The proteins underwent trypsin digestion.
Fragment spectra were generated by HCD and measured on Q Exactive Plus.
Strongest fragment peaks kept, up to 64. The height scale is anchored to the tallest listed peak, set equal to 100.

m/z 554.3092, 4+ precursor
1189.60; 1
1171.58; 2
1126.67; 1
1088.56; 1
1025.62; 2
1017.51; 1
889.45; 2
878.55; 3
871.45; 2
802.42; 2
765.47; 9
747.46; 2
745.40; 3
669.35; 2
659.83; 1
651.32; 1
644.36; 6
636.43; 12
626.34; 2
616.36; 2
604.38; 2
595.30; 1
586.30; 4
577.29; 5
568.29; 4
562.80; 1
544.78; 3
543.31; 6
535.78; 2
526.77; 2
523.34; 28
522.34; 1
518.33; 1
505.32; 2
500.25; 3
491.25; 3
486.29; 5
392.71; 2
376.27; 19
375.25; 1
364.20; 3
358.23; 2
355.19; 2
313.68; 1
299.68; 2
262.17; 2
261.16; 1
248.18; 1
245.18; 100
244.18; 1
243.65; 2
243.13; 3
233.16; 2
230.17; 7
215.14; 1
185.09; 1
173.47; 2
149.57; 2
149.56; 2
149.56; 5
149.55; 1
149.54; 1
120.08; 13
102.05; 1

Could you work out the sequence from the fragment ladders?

The precursor ion (m/z 554.3092, charge 4+) has a neutral mass of 2213.208 Da.

y series (read from the C-terminus; start 19.018, water plus a proton):
y1 376.27: +357.25 = K(+229.16)
y2 523.34: +147.07 = F
y3 636.43: +113.09 = L/I
y4 765.47: +129.04 = E
y5 878.55: +113.08 = L/I
y6 1025.62: +147.07 = F
y7 1126.67: +101.05 = T
Whole peptide (MH+) minus the last y ion: 1087.54 = unidentified residues

Reading from the N-terminal end, the b series starts at a proton (1.007):
b? 358.23: +357.22 = a gap that may be Q, or A + G, after taking off the terminal +229.16 (this step gives no order)
b? 486.29: +128.06 = Q
b? 543.31: +57.02 = G
b? 644.36: +101.05 = T
b? 745.40: +101.04 = T
b? 802.42: +57.02 = G
b? 889.45: +87.03 = S
b? 1017.51: +128.06 = Q
b? 1088.56: +71.05 = A
b? 1189.60: +101.04 = T

Sequence with mass gaps: <357.22>QGTTGSQATFLELFK[TMT6plex]. I and L are not distinguished.

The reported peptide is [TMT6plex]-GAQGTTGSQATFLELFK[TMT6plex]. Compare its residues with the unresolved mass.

Gap 357.22 -> [TMT6plex]-GA (357.222)
Peptide mass: 2213.210 Da (calculated).

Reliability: near certain, 99%
Matched peaks: {"E immonium": 102.05, "F immonium": 120.08, "internal-LE-CO": 215.14, "cleaved tag": 230.17, "internal-FL-CO": 233.16, "internal-LE": 243.13, "internal-FL": 261.16, "y2²⁺": 262.17, "b2": 358.23, "y1": 376.27, "b3": 486.29, "internal-TFLE": 491.25, "y2": 523.34, "b4": 543.31, "a5": 616.36, "b5-H2O": 626.34, "y3": 636.43, "b5": 644.36, "b6": 745.40, "y4-H2O": 747.46, "y4": 765.47, "b7": 802.42, "b8-H2O": 871.45, "y5": 878.55, "b8": 889.45, "b9": 1017.51, "y6": 1025.62, "b10": 1088.56, "y7": 1126.67, "b11-H2O": 1171.58, "b11": 1189.60}